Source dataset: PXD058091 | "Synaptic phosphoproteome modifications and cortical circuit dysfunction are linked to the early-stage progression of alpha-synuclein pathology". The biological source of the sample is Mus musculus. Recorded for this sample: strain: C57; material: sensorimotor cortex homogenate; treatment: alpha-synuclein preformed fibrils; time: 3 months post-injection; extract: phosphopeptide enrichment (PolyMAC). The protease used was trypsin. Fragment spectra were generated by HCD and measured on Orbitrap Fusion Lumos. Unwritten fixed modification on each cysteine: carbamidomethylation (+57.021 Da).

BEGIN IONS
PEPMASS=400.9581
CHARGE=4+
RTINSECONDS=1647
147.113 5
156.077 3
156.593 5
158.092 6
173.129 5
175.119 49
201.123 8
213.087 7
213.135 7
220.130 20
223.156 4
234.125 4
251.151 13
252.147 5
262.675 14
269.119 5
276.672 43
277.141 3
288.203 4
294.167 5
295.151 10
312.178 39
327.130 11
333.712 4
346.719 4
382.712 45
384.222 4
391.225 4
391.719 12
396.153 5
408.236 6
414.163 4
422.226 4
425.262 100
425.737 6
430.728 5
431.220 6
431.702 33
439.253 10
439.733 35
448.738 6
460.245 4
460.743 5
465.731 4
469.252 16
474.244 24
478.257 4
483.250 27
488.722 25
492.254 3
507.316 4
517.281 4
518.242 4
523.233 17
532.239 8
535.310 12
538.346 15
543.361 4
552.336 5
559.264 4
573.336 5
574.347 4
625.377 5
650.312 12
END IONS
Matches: {"RRGS(ph)LPDNSILHR": 0.99}
Calculated monoisotopic mass: 1599.7995 Da
Protein: Sorbin and SH3 domain-containing protein 2 (Sorbs2, Q3UTJ2)
Protein positions: 826-838
Fragment assignments: 156.593: y2++; 158.092: y1-NH3; 173.129: internal SI-CO; 175.119: y1; 201.123: internal SI; 213.087: internal PD; 213.135: y3++; 220.130: b4-H3PO4++; 223.156: internal LH-CO; 251.151: internal LH; 269.119: b4++; 276.672: b5-H3PO4++; 294.167: y2-H2O; 295.151: y2-NH3; 312.178: y2; 327.130: internal PDN; 382.712: b7-H3PO4++; 408.236: y3-NH3; 414.163: internal PDNS; 425.262: y3; 431.702: b7++; 439.253: b4-H3PO4; 439.733: b8-H3PO4++; 483.250: b9-H3PO4++; 488.722: b8++; 523.233: b9-H2O++; 532.239: b9++; 538.346: y4; 552.336: b5-H3PO4; 625.377: y5; 650.312: b5